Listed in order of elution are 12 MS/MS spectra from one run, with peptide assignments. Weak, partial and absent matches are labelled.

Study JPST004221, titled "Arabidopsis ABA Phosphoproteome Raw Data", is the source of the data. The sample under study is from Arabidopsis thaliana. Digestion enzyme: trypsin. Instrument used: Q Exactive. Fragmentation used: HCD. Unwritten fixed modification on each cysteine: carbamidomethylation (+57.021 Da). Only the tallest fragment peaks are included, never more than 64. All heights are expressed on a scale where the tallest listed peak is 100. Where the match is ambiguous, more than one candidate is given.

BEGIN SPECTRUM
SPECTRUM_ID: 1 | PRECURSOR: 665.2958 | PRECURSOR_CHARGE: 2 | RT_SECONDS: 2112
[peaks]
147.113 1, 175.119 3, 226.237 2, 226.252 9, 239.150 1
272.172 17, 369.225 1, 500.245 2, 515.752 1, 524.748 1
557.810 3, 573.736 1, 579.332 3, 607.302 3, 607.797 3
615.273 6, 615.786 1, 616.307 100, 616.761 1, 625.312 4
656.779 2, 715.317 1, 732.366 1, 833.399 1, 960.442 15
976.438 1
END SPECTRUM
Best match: VREDDLYS(+79.97)PR
Confidence: 99%
What each peak is:
precursor-H3PO4++ 616.307
y2 272.172
b8-H3PO4 960.442
b5 615.273
y1 175.119
b4 500.245
precursor-NH3++ 656.779
y5 715.317
y8-H3PO4 976.438
b2-NH3 239.150
y6-H3PO4 732.366

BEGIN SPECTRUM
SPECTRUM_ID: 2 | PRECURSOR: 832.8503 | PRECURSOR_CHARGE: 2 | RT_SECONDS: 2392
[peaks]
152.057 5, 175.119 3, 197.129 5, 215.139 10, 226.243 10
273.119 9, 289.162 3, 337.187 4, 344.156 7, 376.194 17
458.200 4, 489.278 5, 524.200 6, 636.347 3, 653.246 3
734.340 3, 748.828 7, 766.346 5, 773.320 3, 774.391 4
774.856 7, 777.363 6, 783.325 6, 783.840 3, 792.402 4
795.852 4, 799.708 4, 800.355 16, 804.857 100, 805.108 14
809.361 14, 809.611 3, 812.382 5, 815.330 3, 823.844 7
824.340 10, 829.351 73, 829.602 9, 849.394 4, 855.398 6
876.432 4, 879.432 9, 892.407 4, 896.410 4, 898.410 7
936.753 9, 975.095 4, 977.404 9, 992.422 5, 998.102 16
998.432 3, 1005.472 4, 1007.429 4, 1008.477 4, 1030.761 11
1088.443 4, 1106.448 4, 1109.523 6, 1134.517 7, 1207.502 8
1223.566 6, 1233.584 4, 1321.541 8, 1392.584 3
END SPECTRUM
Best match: ASNANTESS(+79.97)SFISNR
Confidence: 50%
Could also be: ASNANTESSS(+79.97)FISNR, probability 40%; ASNANTES(+79.97)SSFISNR, probability 5%
What each peak is for the first candidate:
y3 376.194
precursor-NH3++ 824.340
y8 977.404
y8-H3PO4 879.432
b3 273.119
y11 1321.541
y10 1207.502
b4 344.156
precursor-H2O++ 823.844
y10-H3PO4 1109.523
y11-H3PO4 1223.566
y4 489.278
y9-H3PO4 1008.477
y9 1106.448
b5 458.200
y7-H3PO4 792.402
y9-H2O 1088.443
y5 636.347
y1 175.119
y2 289.162
y12 1392.584

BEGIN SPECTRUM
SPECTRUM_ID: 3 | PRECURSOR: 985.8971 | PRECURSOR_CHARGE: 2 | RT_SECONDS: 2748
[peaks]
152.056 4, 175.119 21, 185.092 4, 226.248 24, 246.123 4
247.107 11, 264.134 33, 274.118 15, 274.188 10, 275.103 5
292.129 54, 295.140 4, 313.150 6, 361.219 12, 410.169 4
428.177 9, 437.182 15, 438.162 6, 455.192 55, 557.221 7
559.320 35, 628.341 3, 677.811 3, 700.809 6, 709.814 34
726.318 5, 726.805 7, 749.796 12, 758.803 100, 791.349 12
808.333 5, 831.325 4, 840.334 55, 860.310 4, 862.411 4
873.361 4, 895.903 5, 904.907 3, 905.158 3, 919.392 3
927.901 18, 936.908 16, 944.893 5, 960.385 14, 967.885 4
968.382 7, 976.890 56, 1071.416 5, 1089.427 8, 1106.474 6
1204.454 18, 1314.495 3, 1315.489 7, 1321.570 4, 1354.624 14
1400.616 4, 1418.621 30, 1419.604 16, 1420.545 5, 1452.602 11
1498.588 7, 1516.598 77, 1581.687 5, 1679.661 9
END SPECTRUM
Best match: QYYPSQDESM(+15.99)S(+79.97)PTSVR
Confidence: 98%
What each peak is:
y13++ 758.803
y13 1516.598
precursor-H2O++ 976.890
b3 455.192
y14++ 840.334
b2 292.129
y5 559.320
y13-H3PO4++ 709.814
a2 264.134
y13-H3PO4 1418.621
y1 175.119
y10 1204.454
precursor-H3PO4++ 936.908
b3-H2O 437.182
b2-H2O 274.118
y8 960.385
y13-H2O++ 749.796
y14-H3PO4++ 791.349
y3 361.219
y13-CH4SO 1452.602
y2 274.188
y14 1679.661
int(PSQD) 428.177
y9 1089.427
y13-CH4SO++ 726.805
y13-H2O 1498.588
y11-NH3 1315.489
int(PSQDE) 557.221
y10-H3PO4 1106.474
int(PSQ) 313.150
b3-NH3 438.162
y6 726.318
y14-CH4SO++ 808.333
b2-NH3 275.103
y9-H2O 1071.416
y14-H3PO4 1581.687
y14-H2O++ 831.325
y8-H3PO4 862.411
y7 873.361
int(PS) 185.092
int(PSQ-H2O) 295.140
y12-H3PO4 1321.570
b11-H3PO4 1314.495
y6-H3PO4 628.341

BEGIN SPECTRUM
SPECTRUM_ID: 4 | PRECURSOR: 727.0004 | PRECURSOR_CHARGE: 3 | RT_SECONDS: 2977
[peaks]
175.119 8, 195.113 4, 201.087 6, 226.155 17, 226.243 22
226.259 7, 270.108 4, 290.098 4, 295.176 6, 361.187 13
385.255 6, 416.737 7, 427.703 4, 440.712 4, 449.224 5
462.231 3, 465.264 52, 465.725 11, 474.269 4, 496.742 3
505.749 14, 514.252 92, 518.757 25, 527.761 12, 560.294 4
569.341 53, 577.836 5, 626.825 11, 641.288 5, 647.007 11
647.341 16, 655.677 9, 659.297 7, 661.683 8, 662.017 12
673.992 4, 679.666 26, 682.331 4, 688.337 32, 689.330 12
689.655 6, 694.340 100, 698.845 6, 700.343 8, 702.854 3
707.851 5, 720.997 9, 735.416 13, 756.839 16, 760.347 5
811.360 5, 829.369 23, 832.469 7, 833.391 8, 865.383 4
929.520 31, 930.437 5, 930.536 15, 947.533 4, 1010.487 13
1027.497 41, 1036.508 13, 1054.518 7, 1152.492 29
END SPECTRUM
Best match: (+42.01)-ASSDKQTS(+79.97)PKPPPS(+79.97)PSPLR
Confidence: 98%
What each peak is:
precursor-H3PO4+++ 694.340
y9++ 514.252
y5 569.341
y9-H3PO4++ 465.264
y9 1027.497
y9-H3PO4 929.520
b10 1152.492
b8-H3PO4 829.369
int(PK) 226.155
b14-H3PO4++ 756.839
y7-H3PO4 735.416
b10-H3PO4++ 527.761
y8++ 465.725
y11++ 626.825
precursor-H2O+++ 720.997
y7 833.391
y1 175.119
y8-H3PO4 832.469
b6 659.297
b10-H3PO4 1054.518
y8-H3PO4++ 416.737
b2 201.087
y3 385.255
y11-H3PO4++ 577.836
b7 760.347
b6-H2O 641.288
y8 930.437
b3-H2O 270.108
int(PP) 195.113
int(SSD) 290.098

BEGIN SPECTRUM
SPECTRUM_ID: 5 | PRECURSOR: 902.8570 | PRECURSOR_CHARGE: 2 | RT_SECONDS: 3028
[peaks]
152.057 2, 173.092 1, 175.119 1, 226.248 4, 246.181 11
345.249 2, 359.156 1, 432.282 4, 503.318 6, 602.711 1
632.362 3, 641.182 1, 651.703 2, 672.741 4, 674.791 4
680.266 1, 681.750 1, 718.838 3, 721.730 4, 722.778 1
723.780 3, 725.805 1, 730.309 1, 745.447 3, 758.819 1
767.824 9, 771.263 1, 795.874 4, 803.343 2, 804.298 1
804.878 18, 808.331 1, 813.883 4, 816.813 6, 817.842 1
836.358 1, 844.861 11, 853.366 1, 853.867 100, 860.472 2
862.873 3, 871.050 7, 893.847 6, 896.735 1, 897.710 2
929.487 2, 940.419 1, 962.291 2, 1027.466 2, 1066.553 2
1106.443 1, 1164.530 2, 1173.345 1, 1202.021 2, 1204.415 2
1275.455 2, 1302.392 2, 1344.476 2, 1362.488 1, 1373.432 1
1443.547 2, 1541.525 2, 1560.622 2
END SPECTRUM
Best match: TAGES(+79.97)DHS(+79.97)DLEASVVK
Confidence: 99%
What each peak is:
precursor-H3PO4++ 853.867
y2 246.181
y14-H3PO4++ 767.824
precursor-H2O++ 893.847
y5 503.318
y14++ 816.813
y4 432.282
b13-H2O++ 721.730
y12-H3PO4++ 674.791
y7 745.447
y6 632.362
y12++ 723.780
b11-H3PO4 1204.415
y3 345.249
b11 1302.392
y15-H3PO4++ 803.343
y10-H3PO4 1066.553
y8 860.472
b15-H3PO4 1560.622
b9-H3PO4 962.291
y10 1164.530
y9 1027.466
b12-H3PO4 1275.455
b14-H2O 1541.525
b11++ 651.703
y9-H3PO4 929.487
b2 173.092
b14-H2O++ 771.263
b10 1173.345
b12 1373.432
b13-H3PO4 1362.488
b7-H3PO4 680.266
b4 359.156
b11-H3PO4++ 602.711
b13-H3PO4++ 681.750
b6 641.182

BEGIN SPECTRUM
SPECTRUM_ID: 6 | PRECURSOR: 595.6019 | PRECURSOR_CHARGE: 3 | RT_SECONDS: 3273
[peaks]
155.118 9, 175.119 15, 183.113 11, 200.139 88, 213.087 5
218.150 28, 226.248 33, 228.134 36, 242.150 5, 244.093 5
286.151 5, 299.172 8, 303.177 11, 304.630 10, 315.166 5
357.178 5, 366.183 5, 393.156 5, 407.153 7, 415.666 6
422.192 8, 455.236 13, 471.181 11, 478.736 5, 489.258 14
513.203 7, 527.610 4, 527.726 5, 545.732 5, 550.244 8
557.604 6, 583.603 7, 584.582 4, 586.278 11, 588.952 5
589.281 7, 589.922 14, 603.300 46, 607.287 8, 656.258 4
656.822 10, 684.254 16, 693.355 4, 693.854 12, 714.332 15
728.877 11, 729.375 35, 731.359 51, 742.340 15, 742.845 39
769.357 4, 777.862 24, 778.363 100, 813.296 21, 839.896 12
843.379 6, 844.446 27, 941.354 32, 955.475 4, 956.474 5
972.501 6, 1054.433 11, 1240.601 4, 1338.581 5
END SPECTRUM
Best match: TRS(+79.97)QMEQLQNWQR
Confidence: 65%
Could also be: T(+79.97)RSQMEQLQNWQR, probability 35%
What each peak is for the first candidate:
y5 731.359
y4 603.300
b7 941.354
y6 844.446
b6 813.296
b5 684.254
y5-NH3 714.332
y1 175.119
y3 489.258
precursor-NH3+++ 589.922
b4-H3PO4 455.236
b8 1054.433
b5-H3PO4 586.278
y2 303.177
b7++ 471.181
b7-H3PO4++ 422.192
b6++ 407.153
b7-H3PO4 843.379
y7 972.501
y5++ 366.183
b8++ 527.726
b8-H3PO4++ 478.736
y2-NH3 286.151
y7-NH3 M+1 956.474
a5 656.258
y7-NH3 955.475

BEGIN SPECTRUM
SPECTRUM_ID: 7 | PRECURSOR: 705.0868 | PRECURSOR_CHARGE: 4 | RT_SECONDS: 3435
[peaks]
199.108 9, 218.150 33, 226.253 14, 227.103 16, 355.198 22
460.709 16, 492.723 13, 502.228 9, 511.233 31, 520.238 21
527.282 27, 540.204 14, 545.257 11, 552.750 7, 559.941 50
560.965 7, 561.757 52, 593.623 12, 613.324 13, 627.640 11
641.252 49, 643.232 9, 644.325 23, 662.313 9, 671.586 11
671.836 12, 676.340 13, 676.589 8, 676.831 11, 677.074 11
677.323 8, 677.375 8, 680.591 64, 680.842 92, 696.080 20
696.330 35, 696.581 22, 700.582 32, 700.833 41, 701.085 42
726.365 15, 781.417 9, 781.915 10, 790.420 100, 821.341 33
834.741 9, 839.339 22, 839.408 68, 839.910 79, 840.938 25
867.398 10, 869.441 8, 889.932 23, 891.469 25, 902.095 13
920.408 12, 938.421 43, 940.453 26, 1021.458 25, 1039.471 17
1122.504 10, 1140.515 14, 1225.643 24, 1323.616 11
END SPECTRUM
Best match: (+42.01)-ASDSHTPTVTTPEKPLENKVS(+79.97)EEAK
Confidence: 99%
What each peak is:
y14-H3PO4++ 790.420
precursor-H3PO4++++ M+1 680.842
y14++ M+1 839.910
y14++ 839.408
precursor-H3PO4++++ 680.591
b11-H2O++ 561.757
y14+++ 559.941
b6 641.252
b9 938.421
precursor-NH3++++ M+1 701.085
precursor-NH3++++ 700.833
b8-H2O 821.341
y2 218.150
precursor-H2O++++ 700.582
b10-H2O++ 511.233
y16++ 940.453
y16-H3PO4++ 891.469
b10-H2O 1021.458
y15-H3PO4++ 840.938
y11-H3PO4 1225.643
y6-H3PO4 644.325
y15++ 889.932
int(PEK) 355.198
b10++ 520.238
b10 1039.471
int(PE) 227.103
b9-H2O++ 460.709
y12++ 726.365
b5 540.204
b11 1140.515
y24+++ 902.095
y11-H3PO4++ 613.324
y8++ 492.723
y15+++ 593.623
b9-H2O 920.408
y11 1323.616
y5-H3PO4 545.257
b11-H2O 1122.504
b23+++ 867.398
y5 643.232
y22+++ 834.741
y11++ 662.313
int(TP) 199.108
y12-H3PO4++ 677.375

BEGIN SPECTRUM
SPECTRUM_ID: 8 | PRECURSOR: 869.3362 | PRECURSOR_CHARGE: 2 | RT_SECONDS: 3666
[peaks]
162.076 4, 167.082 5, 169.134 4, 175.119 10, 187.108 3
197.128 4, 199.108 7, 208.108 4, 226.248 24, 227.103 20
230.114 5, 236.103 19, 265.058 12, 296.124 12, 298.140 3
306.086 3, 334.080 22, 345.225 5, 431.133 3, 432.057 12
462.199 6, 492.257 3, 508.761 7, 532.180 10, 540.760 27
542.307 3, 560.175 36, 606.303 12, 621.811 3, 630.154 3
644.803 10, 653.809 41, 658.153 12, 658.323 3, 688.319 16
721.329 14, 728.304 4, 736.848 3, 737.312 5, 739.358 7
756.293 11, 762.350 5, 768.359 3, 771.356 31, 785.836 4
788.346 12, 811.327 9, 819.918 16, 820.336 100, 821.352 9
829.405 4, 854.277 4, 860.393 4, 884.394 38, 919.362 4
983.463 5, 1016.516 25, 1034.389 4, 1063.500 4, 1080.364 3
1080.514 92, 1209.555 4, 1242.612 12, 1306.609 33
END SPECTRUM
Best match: S(+79.97)PS(+79.97)PEPVYDNM(+15.99)GIR
Confidence: 99%
What each peak is:
y9 1080.514
y11++ 653.809
y7 884.394
b5-H3PO4 560.175
y11 1306.609
y9++ 540.760
y9-CH4SO 1016.516
b3-H3PO4 334.080
int(PE) 227.103
y12-H3PO4++ 688.319
y6 721.329
b5 658.153
b3 432.057
y5 606.303
b2 265.058
y11-CH4SO 1242.612
b7-H3PO4 756.293
y1 175.119
y11-H2O++ 644.803
y9-CH4SO++ 508.761
int(PE-CO) 199.108
y3 345.225
b2-H3PO4 167.082
y12++ 737.312
y8 983.463
y12-H2O++ 728.304
int(PV) 197.128
y10 1209.555
b7 854.277
b8-H3PO4 919.362
int(PV-CO) 169.134
y13++ 785.836
b9-H3PO4 1034.389
y11-CH4SO++ 621.811
y5-CH4SO 542.307
y4 492.257
b4-H3PO4 431.133
a5 630.154
y13-H3PO4++ 736.848

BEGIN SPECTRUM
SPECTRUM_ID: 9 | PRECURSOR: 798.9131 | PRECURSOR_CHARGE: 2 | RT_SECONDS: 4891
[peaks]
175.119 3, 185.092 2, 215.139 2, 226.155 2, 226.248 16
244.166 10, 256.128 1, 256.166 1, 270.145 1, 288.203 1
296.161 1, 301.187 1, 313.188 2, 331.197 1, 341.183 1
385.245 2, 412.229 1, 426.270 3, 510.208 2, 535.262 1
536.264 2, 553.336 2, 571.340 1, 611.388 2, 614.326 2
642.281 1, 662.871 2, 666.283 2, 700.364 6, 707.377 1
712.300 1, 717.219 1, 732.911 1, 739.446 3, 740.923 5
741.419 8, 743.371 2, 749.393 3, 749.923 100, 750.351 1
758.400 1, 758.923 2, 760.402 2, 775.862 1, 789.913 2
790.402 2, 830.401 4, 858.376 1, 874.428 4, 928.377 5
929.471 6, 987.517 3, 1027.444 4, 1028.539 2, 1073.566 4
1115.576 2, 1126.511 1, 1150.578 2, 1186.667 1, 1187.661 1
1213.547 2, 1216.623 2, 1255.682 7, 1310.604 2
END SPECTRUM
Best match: IRDLLQGYNLS(+79.97)PK
Confidence: 90%
What each peak is:
precursor-H3PO4++ 749.923
y2 244.166
b11-H3PO4 1255.682
b9 1073.566
b6 739.446
y4-H3PO4 426.270
precursor-NH3++ 790.402
y11-NH3 1310.604
y3-H3PO4 313.188
y7-H3PO4 760.402
precursor-H2O++ 789.913
y2-H2O 226.155
b5 611.388
b10 M+1 1187.661
y7 858.376
b10 1186.667

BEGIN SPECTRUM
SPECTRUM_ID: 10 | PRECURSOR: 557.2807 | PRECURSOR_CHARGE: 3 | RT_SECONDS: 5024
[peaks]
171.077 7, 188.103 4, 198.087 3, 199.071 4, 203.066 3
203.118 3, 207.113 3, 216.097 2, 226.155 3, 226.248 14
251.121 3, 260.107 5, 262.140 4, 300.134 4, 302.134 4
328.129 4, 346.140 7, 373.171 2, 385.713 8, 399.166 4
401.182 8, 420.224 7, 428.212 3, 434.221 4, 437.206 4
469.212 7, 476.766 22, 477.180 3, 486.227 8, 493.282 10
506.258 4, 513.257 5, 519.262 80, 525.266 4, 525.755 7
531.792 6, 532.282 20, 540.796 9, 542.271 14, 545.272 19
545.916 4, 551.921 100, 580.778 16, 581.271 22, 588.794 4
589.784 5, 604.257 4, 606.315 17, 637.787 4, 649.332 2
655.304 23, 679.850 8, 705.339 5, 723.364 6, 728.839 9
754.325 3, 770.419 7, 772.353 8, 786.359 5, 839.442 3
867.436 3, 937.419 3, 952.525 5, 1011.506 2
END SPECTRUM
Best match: SDVALTPPSPLS(+79.97)IHR
Confidence: 75%
Could also be: SDVALTPPS(+79.97)PLSIHR, probability 15%
What each peak is for the first candidate:
y9++ 542.271
y9-H3PO4++ 493.282
y5 705.339
b3 302.134
b2 203.066
b4 373.171
y11++ 649.332

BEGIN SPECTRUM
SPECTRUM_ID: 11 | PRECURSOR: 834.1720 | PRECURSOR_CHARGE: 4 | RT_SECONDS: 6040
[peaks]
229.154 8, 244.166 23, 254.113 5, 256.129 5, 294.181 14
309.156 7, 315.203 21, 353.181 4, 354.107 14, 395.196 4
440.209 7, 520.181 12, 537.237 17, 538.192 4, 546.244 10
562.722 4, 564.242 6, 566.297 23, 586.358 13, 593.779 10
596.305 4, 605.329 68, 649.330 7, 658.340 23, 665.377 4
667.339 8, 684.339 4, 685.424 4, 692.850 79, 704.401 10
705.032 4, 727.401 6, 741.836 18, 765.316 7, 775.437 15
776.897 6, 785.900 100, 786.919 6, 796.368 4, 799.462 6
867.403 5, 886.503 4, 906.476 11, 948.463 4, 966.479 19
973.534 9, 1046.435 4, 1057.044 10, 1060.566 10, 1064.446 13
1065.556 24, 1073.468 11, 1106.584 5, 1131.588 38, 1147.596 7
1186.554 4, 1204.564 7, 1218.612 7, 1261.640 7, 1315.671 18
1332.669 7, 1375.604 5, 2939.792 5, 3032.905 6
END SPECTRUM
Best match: VSS(+79.97)PISNPQTLPQSSITLAANSSSSNVSAIAPK
Confidence: 80%
Could also be: VS(+79.97)SPISNPQTLPQSSITLAANSSSSNVSAIAPK, probability 15%
What each peak is for the first candidate:
y22++ 1065.556
y2 244.166
y3 315.203
b3 354.107
y6 586.358
b10-H2O 1073.468
y11 1060.566
y22-NH3++ 1057.044
y10 973.534
b7-H3PO4 667.339
b11 1204.564
y12 1147.596
y13 1261.640
b7 765.316
y14 1332.669
b5 564.242
y8 799.462
b11-H3PO4 1106.584
b3-H3PO4 256.129
y7 685.424
y9 886.503
b11-H2O 1186.554
b4-H3PO4 353.181

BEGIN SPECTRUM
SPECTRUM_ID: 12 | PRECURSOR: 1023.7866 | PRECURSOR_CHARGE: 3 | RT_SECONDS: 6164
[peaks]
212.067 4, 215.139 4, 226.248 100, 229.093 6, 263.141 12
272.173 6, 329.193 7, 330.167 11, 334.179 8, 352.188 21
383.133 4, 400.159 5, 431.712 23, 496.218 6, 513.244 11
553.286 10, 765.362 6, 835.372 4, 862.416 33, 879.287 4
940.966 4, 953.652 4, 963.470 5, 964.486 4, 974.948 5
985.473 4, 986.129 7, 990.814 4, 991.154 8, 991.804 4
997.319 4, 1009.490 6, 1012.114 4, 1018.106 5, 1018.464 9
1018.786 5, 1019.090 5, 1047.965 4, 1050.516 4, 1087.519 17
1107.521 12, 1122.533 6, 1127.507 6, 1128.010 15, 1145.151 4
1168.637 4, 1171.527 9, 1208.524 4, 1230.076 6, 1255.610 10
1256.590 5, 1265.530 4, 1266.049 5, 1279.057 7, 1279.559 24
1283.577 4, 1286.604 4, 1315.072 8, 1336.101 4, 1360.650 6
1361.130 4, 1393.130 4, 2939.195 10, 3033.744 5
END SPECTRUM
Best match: NNGNISES(+79.97)PPSSSIGFFFGSTPPDSHGPR
Confidence: 75%
Could also be: NNGNIS(+79.97)ESPPSSSIGFFFGSTPPDSHGPR, probability 15%
What each peak is for the first candidate:
y8 862.416
y8++ 431.712
y21++ 1087.519
y11 1107.521
b5 513.244
int(ISE) 330.167
y5 553.286
y3 329.193
y24++ 1279.057
y24-H3PO4++ 1230.076
b2 229.093
y2 272.173
y7 765.362
b5-NH3 496.218
precursor-NH3+++ 1018.106
b4 400.159
y9 963.470
y25-H3PO4++ 1286.604
b4-NH3 383.133
b8-NH3 879.287
b2-NH3 212.067